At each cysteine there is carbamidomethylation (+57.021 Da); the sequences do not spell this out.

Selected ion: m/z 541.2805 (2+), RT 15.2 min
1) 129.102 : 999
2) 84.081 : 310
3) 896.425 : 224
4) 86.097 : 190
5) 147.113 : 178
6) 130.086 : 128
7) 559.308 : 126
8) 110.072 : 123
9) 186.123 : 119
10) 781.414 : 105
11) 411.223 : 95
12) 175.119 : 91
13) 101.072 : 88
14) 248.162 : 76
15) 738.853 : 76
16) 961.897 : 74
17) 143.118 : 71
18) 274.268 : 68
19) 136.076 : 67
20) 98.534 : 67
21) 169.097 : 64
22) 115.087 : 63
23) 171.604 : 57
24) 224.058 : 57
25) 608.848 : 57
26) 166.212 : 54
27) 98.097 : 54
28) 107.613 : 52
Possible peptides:
* GKDGAEIYTK, almost certain, 99%
Chemical formula: C47H76N12O17
Calculated monoisotopic mass: 1080.5451 Da
Error: +1.2 ppm
Matched intensity: 68%
From protein: Kinase, PfkB family (ANACAC_00494, B0MAB9)
Residues whose order the peaks leave open: G1-K2, G4-I7
What each peak is: 147.113 is y1; 248.162 is y2; 411.223 is y3; 781.414 is y7; 896.425 is y8; 186.123 is b2; 129.102 is y1-H2O; 130.086 is y1-NH3; 169.097 is b2-NH3; 84.081 is K-NH3 immonium; 86.097 is L/I immonium; 136.076 is Y immonium

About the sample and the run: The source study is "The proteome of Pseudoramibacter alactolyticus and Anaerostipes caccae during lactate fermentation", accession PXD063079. Species in the dataset: Anaerostipes caccae and Pseudoramibacter alactolyticus. Recorded for this sample: material: cells; time: mid-exponential phase. The sample was digested using trypsin. MS2 spectra: HCD, acquired on Q Exactive.